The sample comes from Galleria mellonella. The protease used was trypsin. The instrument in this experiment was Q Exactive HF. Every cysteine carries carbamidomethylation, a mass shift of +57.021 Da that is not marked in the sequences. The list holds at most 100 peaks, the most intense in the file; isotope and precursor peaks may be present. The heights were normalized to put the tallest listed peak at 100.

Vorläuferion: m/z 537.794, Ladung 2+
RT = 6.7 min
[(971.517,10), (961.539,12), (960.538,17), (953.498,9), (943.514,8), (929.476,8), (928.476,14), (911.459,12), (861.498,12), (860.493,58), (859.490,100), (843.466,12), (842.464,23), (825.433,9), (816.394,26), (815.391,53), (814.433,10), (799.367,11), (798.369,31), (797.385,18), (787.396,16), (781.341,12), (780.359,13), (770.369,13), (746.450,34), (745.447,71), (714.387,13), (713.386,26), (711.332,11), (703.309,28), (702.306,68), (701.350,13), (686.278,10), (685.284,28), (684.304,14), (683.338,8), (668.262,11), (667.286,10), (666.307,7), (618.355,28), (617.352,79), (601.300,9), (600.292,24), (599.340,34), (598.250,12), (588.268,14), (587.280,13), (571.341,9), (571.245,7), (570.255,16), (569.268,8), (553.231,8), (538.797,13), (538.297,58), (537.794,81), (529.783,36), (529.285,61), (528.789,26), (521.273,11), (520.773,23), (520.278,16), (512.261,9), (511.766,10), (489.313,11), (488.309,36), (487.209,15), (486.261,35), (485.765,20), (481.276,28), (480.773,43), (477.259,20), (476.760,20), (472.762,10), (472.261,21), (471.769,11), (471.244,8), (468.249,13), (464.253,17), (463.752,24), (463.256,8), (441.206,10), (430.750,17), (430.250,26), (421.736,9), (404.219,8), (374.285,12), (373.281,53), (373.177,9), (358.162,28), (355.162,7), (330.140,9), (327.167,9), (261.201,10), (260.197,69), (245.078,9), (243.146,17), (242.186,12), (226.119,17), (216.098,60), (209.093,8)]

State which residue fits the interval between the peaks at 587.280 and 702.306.
The peaks are 115.026 apart, matching aspartate (D) with residue mass 115.027.

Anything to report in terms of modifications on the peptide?
No.

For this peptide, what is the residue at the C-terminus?
K = lysine.

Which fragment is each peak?
y2 +LK 260.197; y3 +L 373.281; y4 +D 488.309; y5 +E 617.352; y6 +K 745.447; y7 +N 859.490; y7^2 430.250; y8 +T 960.538; y8^2 480.773; b2 +NT 216.098; b3 +N 330.140; b5 +KE 587.280; b6 +D 702.306; b7 +L 815.391; b8 +L 928.476; y2-H2O 242.186; y5-H2O 599.340; y7-NH3 842.464; y7-NH3^2 421.736; y8-NH3 943.514; y8-H2O^2 471.769; y8-NH3^2 472.261; b4-NH3 441.206; b5-H2O 569.268; b5-NH3 570.255; b6-NH3 685.284; b7-H2O 797.385; b7-NH3 798.369; a7 787.396; prec-H2O^2 528.789; prec-NH3^2 529.285; prec^2 537.794; int(NK) 243.146; int(ED) 245.078; int(EDL) 358.162; int(EDLL) 471.244; y2 13C 261.201; y3 13C 374.285; y7^2 13C 430.750; y8-NH3^2 13C 472.762; y8^2 13C 481.276; y4 13C 489.313; prec-NH3^2 13C 529.783; prec^2 13C 538.297; prec^2 13C2 538.797; y5 13C 618.355; b6 13C 703.309; y6 13C 746.450; b7-NH3 13C 799.367; b7 13C 816.394; y7-NH3 13C 843.466; y7 13C 860.493; y7 13C2 861.498; b8 13C 929.476; y8 13C 961.539

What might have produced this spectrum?
NTNKEDLLK
How sure: almost certain

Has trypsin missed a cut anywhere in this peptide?
The missed-cleavage count is 1, with no cut after K4.

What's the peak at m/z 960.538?
m/z 960.538 is y8: the last 8 residues (TNKEDLLK), charge 1+.

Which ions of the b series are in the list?
b2, b3, b5, b6, b7 and b8.

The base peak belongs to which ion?
The peak at m/z 859.490 is y7: the last 7 residues (NKEDLLK), charge 1+.